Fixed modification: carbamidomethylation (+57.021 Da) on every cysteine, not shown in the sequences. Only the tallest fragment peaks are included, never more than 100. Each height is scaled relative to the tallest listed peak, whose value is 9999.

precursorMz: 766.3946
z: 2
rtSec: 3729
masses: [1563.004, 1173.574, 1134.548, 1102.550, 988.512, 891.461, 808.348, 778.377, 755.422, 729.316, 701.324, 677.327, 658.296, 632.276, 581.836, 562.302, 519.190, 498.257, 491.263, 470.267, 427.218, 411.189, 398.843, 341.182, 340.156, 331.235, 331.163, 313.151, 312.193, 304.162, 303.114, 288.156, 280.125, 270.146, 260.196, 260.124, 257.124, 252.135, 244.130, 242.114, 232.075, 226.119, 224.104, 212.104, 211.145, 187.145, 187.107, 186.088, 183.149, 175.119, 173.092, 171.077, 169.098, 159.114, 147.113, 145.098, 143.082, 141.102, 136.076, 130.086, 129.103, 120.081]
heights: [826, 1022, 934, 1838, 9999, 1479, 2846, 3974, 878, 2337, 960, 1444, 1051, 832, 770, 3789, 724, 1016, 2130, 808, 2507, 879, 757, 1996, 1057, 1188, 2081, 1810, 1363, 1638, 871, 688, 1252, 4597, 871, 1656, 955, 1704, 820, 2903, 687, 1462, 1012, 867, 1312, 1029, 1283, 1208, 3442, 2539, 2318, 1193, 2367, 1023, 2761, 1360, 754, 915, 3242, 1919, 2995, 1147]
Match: VSTAANPITDACALK, firm, 99%
Modified residues: only the fixed ones
Elemental formula: C64H110N18O23S
Monoisotopic mass: 1530.7712 Da
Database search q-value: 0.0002
Taxon: Proteus mirabilis
Measured neutral mass: 1530.775 Da
Termini: one end was not made by the enzyme
Order taken from the database: V1-S2
Ion assignments: [(129.10, "y(1)-H2O"), (130.09, "y(1)-NH3"), (143.08, "AA internal"), (145.10, "TA-CO internal"), (147.11, "y(1)"), (159.11, "a(2)"), (169.10, "b(2)-H2O"), (173.09, "TA internal"), (183.15, "PI-CO internal"), (186.09, "AN internal"), (187.11, "b(2)"), (211.15, "PI internal"), (212.10, "NP internal"), (226.12, "TAA-H2O internal"), (232.08, "AC internal"), (242.11, "STA-H2O internal"), (244.13, "TAA internal"), (257.12, "AAN internal"), (260.12, "STA internal"), (260.20, "y(2)"), (270.15, "b(3)-H2O"), (288.16, "b(3)"), (303.11, "ACA internal"), (312.19, "PIT internal"), (331.16, "STAA internal"), (331.24, "y(3)"), (341.18, "b(4)-H2O"), (427.22, "PITD internal"), (491.26, "y(4)"), (498.26, "PITDA internal"), (562.30, "y(5)"), (677.33, "y(6)"), (778.38, "y(7)"), (891.46, "y(8)"), (988.51, "y(9)"), (1102.55, "y(10)"), (1173.57, "y(11)")]

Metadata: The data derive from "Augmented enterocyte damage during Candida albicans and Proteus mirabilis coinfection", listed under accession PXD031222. Organisms in this study: Candida albicans and Proteus mirabilis HI4320. Recorded for this sample: strain: HI4320; medium: KBM cell culture medium; treatment: none (unconditioned medium); time: 5 h. Peptides were produced with trypsin as the protease. The measurements were made on Q Exactive HF.